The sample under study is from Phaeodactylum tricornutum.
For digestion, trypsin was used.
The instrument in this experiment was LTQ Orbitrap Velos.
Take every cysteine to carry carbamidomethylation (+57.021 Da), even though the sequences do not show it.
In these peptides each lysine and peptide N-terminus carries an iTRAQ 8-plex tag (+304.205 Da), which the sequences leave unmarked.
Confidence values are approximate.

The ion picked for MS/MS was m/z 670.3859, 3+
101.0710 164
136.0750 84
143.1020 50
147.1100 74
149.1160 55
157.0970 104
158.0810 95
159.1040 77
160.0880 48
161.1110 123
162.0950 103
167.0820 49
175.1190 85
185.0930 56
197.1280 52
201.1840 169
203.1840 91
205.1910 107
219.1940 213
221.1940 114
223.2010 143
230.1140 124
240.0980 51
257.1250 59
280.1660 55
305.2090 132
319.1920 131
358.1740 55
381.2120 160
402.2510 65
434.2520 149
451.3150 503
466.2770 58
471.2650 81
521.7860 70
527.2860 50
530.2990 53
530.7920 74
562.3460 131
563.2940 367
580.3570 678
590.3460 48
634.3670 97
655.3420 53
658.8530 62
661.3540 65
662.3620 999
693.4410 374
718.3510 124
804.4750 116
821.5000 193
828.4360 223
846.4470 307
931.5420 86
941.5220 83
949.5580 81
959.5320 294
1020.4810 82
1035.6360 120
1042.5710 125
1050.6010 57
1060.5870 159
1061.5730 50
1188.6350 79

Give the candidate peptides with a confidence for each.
{"EEVPSLTQQIEK": "99%"}

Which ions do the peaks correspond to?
{"101.0710": "immonium Q", "157.0970": "internal PS-CO", "167.0820": "internal PS-H2O", "185.0930": "internal PS", "197.1280": "internal VP", "230.1140": "internal TQ", "257.1250": "internal QQ", "305.2090": "tag ion", "402.2510": "y4-H2O^2", "434.2520": "b1", "451.3150": "y1", "466.2770": "y5-H2O^2", "562.3460": "y2-H2O", "563.2940": "b2", "580.3570": "y2", "634.3670": "a3", "655.3420": "internal PSLTQQ", "662.3620": "b3", "693.4410": "y3", "804.4750": "y4-NH3", "821.5000": "y4", "828.4360": "b5-H2O", "846.4470": "b5", "931.5420": "y5-H2O", "941.5220": "b6-H2O", "949.5580": "y5", "959.5320": "b6", "1042.5710": "b7-H2O", "1050.6010": "y6", "1188.6350": "b8"}

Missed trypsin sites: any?
No.